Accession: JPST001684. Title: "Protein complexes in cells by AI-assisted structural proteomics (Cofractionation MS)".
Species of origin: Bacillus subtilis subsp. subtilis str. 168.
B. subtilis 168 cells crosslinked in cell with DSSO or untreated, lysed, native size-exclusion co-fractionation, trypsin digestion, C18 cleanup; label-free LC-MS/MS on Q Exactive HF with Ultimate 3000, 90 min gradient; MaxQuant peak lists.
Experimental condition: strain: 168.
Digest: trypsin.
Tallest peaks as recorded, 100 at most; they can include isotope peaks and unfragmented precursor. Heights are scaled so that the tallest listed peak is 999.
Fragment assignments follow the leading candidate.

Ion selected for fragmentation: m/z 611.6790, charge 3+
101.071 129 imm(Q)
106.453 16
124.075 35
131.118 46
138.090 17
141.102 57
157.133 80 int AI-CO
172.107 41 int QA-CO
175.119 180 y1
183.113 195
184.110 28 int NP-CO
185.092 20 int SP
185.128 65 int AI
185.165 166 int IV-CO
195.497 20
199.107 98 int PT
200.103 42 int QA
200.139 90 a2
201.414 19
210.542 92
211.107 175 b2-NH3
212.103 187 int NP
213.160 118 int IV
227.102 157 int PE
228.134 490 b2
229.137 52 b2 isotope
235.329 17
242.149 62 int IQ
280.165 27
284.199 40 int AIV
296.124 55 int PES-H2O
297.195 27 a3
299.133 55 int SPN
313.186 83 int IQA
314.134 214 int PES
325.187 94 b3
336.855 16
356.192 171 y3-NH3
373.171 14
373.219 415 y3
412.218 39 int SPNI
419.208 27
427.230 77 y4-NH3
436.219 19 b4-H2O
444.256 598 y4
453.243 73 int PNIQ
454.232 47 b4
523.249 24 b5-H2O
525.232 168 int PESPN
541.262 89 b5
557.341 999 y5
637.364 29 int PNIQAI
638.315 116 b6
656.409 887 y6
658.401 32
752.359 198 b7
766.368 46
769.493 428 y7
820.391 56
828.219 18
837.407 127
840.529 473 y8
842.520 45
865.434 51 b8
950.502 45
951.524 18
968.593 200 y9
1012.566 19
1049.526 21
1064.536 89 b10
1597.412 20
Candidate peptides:
1) INPESPNIQAIVIAPTR - 99%
Formula: C81H137N23O25
Theoretical neutral mass: 1832.0156 Da
Precursor mass error: -0.2 ppm
Explained intensity: 88%
Bonds covered: 14 of 16
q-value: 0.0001
Organism: Bacillus subtilis
Neutral mass: 1832.015 Da
Order not fixed by the main ion series: I1-N2, P15-T16